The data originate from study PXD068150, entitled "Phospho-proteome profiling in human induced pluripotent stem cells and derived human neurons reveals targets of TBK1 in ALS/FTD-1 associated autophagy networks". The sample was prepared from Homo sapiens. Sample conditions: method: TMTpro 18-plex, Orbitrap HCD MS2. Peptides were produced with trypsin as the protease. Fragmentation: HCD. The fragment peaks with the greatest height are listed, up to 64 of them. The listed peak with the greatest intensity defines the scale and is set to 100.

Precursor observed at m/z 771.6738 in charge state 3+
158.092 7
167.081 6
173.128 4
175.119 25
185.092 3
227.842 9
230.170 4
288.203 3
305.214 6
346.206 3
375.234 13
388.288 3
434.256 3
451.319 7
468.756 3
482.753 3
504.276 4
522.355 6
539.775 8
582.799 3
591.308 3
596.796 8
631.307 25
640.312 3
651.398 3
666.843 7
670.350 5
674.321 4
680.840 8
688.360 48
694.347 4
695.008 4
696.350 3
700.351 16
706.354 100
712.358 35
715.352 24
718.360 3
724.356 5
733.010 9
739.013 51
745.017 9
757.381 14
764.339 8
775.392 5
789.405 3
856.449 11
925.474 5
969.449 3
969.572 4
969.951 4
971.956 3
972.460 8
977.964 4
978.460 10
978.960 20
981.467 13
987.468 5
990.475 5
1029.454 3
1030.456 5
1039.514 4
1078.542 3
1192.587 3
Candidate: [+304.2071]-ERESSANNS[+79.9663]VS[+79.9663]PSESLR (99%)
Modified residues: a TMTpro tag on the N-terminus, phosphorylation on S9 and phosphorylation on S11
Error: -0.5 ppm
Share of listed intensity explained: 41%
Cleavages seen: 10 of 16
Protein: Transducin-like enhancer protein 3 (TLE3, Q04726)
Ion assignments:
- 739.013: prec-H3PO4+++
- 688.360: y6+
- 175.119: y1+
- 631.307: b9-H3PO4++
- 757.381: y7-H3PO4+
- 375.234: y3+
- 856.449: y8-H3PO4+
- 596.796: b8++
- 539.775: b7++
- 764.339: b11-H3PO4++
- 680.840: b10-H3PO4++
- 158.092: y1-NH3+
- 305.214: cleaved tag
- 670.350: y6-H2O+
- 504.276: y4+
- 288.203: y2+
- 1078.542: b7+
- 482.753: b6++
- 434.256: b1+
- 1192.587: b8+
- 591.308: y5+
- 789.405: b4-NH3+